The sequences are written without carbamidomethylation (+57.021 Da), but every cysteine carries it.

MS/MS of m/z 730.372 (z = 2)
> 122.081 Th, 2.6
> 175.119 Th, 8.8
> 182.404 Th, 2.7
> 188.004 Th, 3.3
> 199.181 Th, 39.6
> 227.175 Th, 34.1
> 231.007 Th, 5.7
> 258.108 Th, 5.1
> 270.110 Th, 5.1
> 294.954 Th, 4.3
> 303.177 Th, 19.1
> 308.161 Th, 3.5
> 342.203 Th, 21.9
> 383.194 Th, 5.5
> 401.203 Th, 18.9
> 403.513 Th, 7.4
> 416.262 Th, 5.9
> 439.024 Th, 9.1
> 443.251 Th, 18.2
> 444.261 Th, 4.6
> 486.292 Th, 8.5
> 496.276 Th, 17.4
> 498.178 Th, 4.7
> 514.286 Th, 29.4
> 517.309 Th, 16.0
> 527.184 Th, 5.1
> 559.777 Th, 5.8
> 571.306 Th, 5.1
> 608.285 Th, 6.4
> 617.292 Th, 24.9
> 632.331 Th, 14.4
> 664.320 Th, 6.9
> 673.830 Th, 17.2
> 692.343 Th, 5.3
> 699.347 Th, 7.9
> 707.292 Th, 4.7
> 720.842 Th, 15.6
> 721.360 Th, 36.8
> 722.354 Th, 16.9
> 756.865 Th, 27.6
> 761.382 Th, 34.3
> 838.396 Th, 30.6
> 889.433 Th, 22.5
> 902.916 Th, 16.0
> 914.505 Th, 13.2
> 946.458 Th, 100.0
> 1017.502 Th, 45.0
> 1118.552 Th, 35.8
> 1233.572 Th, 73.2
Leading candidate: ILDTAGQEDTIQR
How sure: confident
Other candidates: none
Formula: C60H102N18O24
Calculated mass: 1458.7314 Da
Cleavages seen: 12 of 12
Protein match: Ras-related and estrogen-regulated growth inhibitor (RERG, Q96A58)
Location: 58-70
Species: Homo sapiens
Stretches of unproven order: none
Peak assignments:
y1: 175.119
a2: 199.181
b2: 227.175
int. QE: 258.108
y2: 303.177
b3: 342.203
int. LDTA: 401.203
y3: 416.262
b4: 443.251
a5: 486.292
b5-H2O: 496.276
b5: 514.286
y4: 517.309
y10++: 559.777
b6: 571.306
y11-H2O++: 608.285
y11++: 617.292
y5: 632.331
y12++: 673.830
precursor-H2O++: 721.360
y6: 761.382
y7: 889.433
y8: 946.458
y9: 1017.502
y10: 1118.552
y11: 1233.572

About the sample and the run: Sample source (organism): Homo sapiens. Fragmentation = HCD.